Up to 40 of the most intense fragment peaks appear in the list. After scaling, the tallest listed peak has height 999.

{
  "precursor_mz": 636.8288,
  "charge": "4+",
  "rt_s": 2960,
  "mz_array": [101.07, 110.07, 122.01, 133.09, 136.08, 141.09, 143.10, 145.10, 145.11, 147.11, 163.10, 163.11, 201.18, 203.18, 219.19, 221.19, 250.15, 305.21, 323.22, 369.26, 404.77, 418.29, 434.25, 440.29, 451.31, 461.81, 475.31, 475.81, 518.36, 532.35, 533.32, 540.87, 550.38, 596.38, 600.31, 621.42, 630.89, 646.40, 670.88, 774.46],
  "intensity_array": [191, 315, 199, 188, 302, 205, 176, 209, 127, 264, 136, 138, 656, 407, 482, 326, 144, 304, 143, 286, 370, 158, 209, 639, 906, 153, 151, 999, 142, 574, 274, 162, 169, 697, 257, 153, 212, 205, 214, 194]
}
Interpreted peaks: y1 +K(+304.21) at 451.31, y2 +C(+45.99) at 600.31, b1^2 +(+304.21)-K(+304.21) at 369.26, b2^2 +A at 404.77, b3^2 +A at 440.29, b4^2 +A at 475.81, b5^2 +L at 532.35, b6^2 +Q at 596.38, b7^2 +C(+45.99) at 670.88, immonium Q at 101.07, intact tag at 305.21
Candidate sequences:
* (+304.21)-K(+304.21)AAALQC(+45.99)FNDNNC(+45.99)K(+304.21) (99%)
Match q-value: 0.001 | Observed mass: 2543.286 Da

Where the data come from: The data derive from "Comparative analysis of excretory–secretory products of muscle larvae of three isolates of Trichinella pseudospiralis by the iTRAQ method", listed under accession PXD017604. Taxonomy: Trichinella pseudospiralis. Conditions of this sample: material: excretory-secretory products of muscle larvae; time: muscle larva stage; isolates mixed: USA, Australia, Russia (2 channels each). Digest: trypsin. Source instrument: Q Exactive.